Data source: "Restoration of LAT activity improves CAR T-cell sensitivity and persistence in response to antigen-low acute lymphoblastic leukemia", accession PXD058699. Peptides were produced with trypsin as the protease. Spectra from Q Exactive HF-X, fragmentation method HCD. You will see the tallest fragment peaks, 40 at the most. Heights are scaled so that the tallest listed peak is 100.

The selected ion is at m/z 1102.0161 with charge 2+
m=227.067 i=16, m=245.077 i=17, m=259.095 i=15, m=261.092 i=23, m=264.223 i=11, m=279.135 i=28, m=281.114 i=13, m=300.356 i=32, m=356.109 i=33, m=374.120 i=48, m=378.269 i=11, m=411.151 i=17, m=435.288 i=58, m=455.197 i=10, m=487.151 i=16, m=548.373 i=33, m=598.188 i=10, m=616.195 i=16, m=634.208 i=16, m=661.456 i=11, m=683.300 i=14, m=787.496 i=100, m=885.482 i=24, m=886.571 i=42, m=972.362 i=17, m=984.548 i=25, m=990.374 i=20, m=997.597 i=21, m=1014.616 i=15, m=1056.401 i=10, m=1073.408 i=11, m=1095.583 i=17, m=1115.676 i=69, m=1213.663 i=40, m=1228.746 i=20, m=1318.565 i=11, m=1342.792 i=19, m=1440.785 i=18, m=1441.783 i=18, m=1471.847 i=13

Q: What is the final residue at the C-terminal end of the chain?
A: That is lysine (K).

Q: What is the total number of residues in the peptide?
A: Residues: 19.

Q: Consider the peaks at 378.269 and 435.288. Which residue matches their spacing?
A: A gap of 57.019 fits glycine (G), residue mass 57.021.

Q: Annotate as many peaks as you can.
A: 264.223 -> y2; 378.269 -> y3; 435.288 -> y4; 548.373 -> y5; 661.456 -> y6; 885.482 -> y8; 984.548 -> y9; 1213.663 -> y11; 1440.785 -> y13; 245.077 -> b2; 374.120 -> b3; 634.208 -> b5; 990.374 -> b8; 1318.565 -> b11; 787.496 -> y8-H3PO4; 886.571 -> y9-H3PO4; 1014.616 -> y10-H3PO4; 1095.583 -> y10-NH3; 1115.676 -> y11-H3PO4; 1228.746 -> y12-H3PO4; 1342.792 -> y13-H3PO4; 1471.847 -> y14-H3PO4; 227.067 -> b2-H2O; 356.109 -> b3-H2O; 487.151 -> b4-H2O; 616.195 -> b5-H2O; 972.362 -> b8-H2O; 1073.408 -> b9-H2O; 259.095 -> EE internal; 261.092 -> EM internal; 1441.783 -> y13 isotope

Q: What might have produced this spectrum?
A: EDEMEENLTQVGS[Phospho]ILGNLK[Label:2H(4)], probability 99%

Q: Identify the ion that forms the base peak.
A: The peak at m/z 787.496 is assigned to y8-H3PO4, which represents the last 8 residues (GSILGNLK), charge 1+ after loss of phosphoric acid.

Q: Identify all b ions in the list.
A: b2, b3, b5, b8 and b11.

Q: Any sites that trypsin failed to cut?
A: No.